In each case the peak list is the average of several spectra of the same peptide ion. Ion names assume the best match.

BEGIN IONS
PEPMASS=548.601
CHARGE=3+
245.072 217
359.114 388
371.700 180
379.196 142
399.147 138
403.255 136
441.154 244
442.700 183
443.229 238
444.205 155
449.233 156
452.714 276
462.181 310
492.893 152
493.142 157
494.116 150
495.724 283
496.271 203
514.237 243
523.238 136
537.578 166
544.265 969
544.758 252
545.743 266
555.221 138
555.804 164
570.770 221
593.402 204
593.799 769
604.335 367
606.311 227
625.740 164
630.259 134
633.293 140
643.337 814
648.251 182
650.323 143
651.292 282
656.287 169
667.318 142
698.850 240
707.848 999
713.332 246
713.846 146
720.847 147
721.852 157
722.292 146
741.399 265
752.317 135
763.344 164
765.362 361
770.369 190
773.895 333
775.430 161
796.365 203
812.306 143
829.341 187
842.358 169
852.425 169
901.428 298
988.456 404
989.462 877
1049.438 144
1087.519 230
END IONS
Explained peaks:
mz,ion
604.335,y5
741.399,y6
901.428,y7
988.456,y8
1087.519,y9
544.265,y9 2+
593.799,y10 2+
643.337,y11 2+
707.848,y12 2+
765.362,y13 2+
359.114,b3
442.700,y7-NH3 2+
698.850,y12-H2O 2+
441.154,b4-NH3
544.758,y9 2+ M+1
Assignment: NDEVVVSC(cam)HNMVLK (firm)
Modifications: carbamidomethylation on C8
Formula: C68H114N20O23S2
Order not fixed by the main ion series: N10-K14

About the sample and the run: The sample material stems from Zea mays. Peptides were fragmented with CID.